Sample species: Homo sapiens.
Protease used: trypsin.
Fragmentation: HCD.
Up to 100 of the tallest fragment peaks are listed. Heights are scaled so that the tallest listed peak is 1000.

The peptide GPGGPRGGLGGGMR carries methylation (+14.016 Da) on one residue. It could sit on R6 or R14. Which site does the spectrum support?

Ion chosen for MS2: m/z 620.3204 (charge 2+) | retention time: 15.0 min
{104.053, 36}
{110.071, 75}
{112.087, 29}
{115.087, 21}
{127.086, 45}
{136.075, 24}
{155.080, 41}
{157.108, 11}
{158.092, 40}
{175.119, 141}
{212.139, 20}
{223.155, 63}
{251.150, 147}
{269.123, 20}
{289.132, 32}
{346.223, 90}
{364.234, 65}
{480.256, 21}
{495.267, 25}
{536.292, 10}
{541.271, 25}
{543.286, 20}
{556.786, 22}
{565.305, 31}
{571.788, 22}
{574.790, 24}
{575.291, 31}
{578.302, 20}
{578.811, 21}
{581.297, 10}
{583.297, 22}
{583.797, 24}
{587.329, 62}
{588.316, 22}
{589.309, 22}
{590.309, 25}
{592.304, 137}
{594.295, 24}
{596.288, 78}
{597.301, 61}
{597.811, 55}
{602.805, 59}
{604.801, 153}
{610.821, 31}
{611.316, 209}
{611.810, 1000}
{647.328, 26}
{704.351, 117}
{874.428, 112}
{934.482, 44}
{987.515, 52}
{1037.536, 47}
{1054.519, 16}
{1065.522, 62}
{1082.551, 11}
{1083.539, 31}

Assigned site R6: GPGGPR[+14.0157]GGLGGGMR. A modification at R6 accounts for y(1)+ at 175.119, y(8)+ at 704.351 and b(13)+ at 1065.522, whereas one at R14 does not.

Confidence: 99%
Fragment annotation: 175.119 [y(1)+ +R], 590.309 [y(6)+], 647.328 [y(7)+ +G], 704.351 [y(8)+ +G], 543.286 [y(12)++], 155.080 [b(2)+ +GP], 269.123 [b(4)+ +GG], 536.292 [b(6)+ +PR[+14.0157]], 934.482 [b(12)+], 1065.522 [b(13)+ +M], 157.108 [y(1)-H2O+], 158.092 [y(1)-NH3+], 289.132 [y(2)-NH3+], 583.297 [y(13)-NH3++], 127.086 [a(2)+], 611.316 [parent-H2O++], 611.810 [parent-NH3++], 104.053 [immonium M], 112.087 [immonium R-NH3], 583.797 [y(13)-NH3++ isotope]